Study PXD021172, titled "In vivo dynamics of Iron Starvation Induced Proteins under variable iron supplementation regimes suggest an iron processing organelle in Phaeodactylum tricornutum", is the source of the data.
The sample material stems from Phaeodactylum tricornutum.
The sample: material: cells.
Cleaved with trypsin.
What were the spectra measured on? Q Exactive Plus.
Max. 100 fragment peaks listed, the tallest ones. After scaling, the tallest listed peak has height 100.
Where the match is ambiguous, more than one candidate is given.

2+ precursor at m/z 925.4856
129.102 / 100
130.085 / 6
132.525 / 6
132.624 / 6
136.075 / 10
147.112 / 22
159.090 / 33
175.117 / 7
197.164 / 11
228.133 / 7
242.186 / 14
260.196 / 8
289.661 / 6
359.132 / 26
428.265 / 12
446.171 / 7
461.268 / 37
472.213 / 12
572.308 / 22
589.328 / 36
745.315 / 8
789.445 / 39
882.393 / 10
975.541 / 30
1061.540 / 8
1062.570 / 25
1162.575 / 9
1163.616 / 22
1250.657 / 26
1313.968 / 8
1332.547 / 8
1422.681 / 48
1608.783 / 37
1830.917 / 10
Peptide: KIWD(+57.02)STSSVTVQGGSLK
Posterior probability: 90%
PTMs: carbamidomethylation on D4 | Calculated mass: 1848.9581 Da | Share of listed intensity explained: 83% | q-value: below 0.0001 | Protein match: Uncharacterized protein (PTTT1_LOCUS37588, A0A8J9X4X0) | Residues: 31-47 | Neutral mass: 1848.957 Da
Peak identities:
- y1, 147.112
- y2, 260.196
- y5, 461.268
- y6, 589.328
- y8, 789.445
- y10, 975.541
- y11, 1062.570
- y12, 1163.616
- y13, 1250.657
- y14, 1422.681
- y15, 1608.783
- b2, 242.186
- b3, 428.265
- b10, 1162.575
- y1-H2O, 129.102
- y1-NH3, 130.085
- y6-NH3, 572.308
- int VQ, 228.133
- int WD(+57.02), 359.132
- imm(W), 159.090